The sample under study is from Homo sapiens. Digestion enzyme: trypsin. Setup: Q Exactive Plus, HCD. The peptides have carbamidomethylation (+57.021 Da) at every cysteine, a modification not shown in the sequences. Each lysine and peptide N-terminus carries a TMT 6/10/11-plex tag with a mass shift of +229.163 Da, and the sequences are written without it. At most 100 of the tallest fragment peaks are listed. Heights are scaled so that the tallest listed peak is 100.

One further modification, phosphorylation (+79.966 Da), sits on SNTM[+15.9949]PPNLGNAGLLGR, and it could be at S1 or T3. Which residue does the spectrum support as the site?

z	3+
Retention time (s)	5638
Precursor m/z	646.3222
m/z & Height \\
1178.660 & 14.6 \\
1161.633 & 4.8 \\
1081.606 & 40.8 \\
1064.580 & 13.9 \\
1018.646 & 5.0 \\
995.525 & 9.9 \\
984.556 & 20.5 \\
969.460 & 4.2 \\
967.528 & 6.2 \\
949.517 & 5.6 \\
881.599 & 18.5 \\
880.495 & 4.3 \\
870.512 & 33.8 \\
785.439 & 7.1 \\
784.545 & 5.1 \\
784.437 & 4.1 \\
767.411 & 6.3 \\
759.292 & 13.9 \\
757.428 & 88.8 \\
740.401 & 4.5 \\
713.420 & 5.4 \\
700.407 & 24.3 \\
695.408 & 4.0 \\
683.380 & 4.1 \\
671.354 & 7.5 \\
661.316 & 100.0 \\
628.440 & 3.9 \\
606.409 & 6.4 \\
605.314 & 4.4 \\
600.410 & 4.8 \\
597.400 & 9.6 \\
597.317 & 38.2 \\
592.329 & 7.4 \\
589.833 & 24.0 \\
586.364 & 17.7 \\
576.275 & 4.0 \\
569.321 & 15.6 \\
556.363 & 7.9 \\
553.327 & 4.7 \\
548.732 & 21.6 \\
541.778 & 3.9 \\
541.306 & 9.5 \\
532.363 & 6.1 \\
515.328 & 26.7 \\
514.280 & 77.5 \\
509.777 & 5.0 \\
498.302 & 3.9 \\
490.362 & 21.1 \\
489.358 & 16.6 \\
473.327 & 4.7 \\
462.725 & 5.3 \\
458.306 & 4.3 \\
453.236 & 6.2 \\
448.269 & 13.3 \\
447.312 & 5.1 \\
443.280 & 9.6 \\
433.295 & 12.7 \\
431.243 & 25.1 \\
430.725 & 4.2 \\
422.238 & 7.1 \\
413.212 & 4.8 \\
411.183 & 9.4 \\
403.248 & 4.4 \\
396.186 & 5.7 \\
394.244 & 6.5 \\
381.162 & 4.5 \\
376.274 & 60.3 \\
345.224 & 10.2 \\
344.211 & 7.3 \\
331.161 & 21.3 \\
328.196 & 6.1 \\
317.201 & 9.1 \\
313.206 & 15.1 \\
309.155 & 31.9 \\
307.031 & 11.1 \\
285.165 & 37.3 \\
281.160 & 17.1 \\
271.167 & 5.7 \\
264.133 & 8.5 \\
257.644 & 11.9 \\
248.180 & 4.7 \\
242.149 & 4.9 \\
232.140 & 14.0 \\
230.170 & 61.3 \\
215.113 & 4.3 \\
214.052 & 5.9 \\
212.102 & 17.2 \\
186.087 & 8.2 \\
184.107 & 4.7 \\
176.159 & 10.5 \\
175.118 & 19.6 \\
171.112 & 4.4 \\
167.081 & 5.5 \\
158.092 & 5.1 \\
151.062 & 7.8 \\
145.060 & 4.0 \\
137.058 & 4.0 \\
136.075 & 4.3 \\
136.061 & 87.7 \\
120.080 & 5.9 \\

The location is T3: SNT[+79.9663]M[+15.9949]PPNLGNAGLLGR. What is seen for b1 at 317.201 and b2 at 431.243 fits T3 and does not fit S1.

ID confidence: 98%
Assigned peaks:
661.32 b4-H3PO4
757.43 y8
514.28 b3-H3PO4
230.17 cleaved tag
1081.61 y11
870.51 y9
309.16 int(PPN)
515.33 y5
431.24 b2
700.41 y7
589.83 y12^2
984.56 y10
175.12 y1
586.36 y6
212.10 int(PN)
1178.66 y12
232.14 y2
759.29 b4
1064.58 y11-NH3
345.22 y3
541.31 y11^2
317.20 b1
186.09 int(NA)
422.24 int(PPNL)
967.53 y10-NH3
328.20 y3-NH3
158.09 y1-NH3
242.15 int(AGL)
1161.63 y12-NH3
184.11 int(PN-CO)
740.40 y8-NH3
171.11 int(LG)
403.25 a2
458.31 y4
215.11 y2-NH3
969.46 b7-H3PO4
683.38 y7-NH3
498.30 y5-NH3